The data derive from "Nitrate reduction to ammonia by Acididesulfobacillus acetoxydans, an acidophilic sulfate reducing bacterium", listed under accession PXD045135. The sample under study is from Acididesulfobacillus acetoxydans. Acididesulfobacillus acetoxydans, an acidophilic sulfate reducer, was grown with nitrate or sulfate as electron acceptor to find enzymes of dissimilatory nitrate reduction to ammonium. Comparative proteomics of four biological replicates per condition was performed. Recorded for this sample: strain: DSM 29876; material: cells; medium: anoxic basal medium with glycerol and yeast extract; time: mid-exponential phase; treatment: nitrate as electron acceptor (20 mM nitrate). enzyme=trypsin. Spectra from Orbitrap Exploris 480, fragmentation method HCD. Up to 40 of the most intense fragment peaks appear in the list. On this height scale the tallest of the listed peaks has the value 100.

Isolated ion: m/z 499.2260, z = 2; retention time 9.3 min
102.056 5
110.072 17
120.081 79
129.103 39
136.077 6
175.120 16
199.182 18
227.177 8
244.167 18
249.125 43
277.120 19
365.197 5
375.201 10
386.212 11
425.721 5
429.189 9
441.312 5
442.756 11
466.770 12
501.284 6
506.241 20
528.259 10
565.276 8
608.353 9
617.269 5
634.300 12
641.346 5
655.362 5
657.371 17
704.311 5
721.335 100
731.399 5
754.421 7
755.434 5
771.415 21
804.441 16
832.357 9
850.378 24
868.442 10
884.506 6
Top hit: FESQMAER [0.99]
Modifications: none | Elemental formula: C41H64N12O15S | Precursor error: +4.0 ppm | Bond coverage: 6 of 7 | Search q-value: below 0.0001 | Source protein: Lysine--tRNA ligase (lysS, A0A8S0W1U6) | Position in protein: 421-428 | Species: Acididesulfobacillus acetoxydans | Observed mass: 996.437 Da | Order not shown by the fragments: A6-E7
Matched peaks: Imm-E 102.056 | Imm-F 120.081 | y1 175.120 | a2 249.125 | b2 277.120 | y3 375.201 | y4 506.241 | y5-NH3 617.269 | y5 634.300 | y6-NH3 704.311 | y6 721.335 | y7 850.378
Probably co-isolated: ILYHQVPK/2 at m/z 499.30, with b2 227.177 | y2 244.167 | y5 608.353 | b5 655.362 | y6 771.415 | y7 884.506